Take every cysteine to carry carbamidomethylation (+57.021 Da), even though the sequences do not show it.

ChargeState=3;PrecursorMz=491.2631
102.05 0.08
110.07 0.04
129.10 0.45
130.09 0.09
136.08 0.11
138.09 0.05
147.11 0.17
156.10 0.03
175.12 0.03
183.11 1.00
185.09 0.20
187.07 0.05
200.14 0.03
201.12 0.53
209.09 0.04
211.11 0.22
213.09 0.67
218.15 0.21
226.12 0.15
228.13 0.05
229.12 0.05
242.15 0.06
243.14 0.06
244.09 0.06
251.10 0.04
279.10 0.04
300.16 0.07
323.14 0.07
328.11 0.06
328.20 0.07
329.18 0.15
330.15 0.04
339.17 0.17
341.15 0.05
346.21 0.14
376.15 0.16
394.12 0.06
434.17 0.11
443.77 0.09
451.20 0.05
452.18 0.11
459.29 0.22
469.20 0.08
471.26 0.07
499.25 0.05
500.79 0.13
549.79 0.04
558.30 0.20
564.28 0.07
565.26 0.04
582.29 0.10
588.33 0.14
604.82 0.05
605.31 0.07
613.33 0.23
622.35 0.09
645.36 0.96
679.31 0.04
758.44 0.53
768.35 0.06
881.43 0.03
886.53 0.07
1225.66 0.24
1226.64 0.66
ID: EVQDNKLGEIQAK (prob. 0.99)
Precursor mass error: -0.2 ppm
Protein's organism: Sordaria macrospora
Measured neutral mass: 1470.767 Da
Order not shown by the fragments: E1-V2
Explained peaks: 147.11 is y1 +K, 218.15 is y2 +A, 346.21 is y3 +Q, 459.29 is y4 +I, 588.33 is y5 +E, 645.36 is y6 +G, 758.44 is y7 +L, 886.53 is y8 +K, 443.77 is y8^2+, 500.79 is y9^2+ +N, 558.30 is y10^2+ +D, 229.12 is b2 +EV, 129.10 is y1-H2O, 130.09 is y1-NH3, 200.14 is y2-H2O, 328.20 is y3-H2O, 549.79 is y10-NH3^2+, 1225.66 is y11-H2O, 1226.64 is y11-NH3, 613.33 is y11-H2O^2+, 211.11 is b2-H2O, 339.17 is b3-H2O, 102.05 is a1, 201.12 is a2, 329.18 is a3, 187.07 is int GE, 228.13 is int VQ, 242.15 is int IQ, 243.14 is int NK, 244.09 is int QD, 300.16 is int LGE, 471.26 is int DNKL

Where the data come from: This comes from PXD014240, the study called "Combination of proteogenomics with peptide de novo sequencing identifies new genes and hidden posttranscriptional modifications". This sample is of Sordaria macrospora origin. Experimental condition: strain: R19027 (wild type); genotype: wild type; genome: PRJNA391581; material: mycelium; time: 7 days; medium: BMM liquid medium; method: trypsin digestion, pH 8. Proteolytic enzyme: trypsin.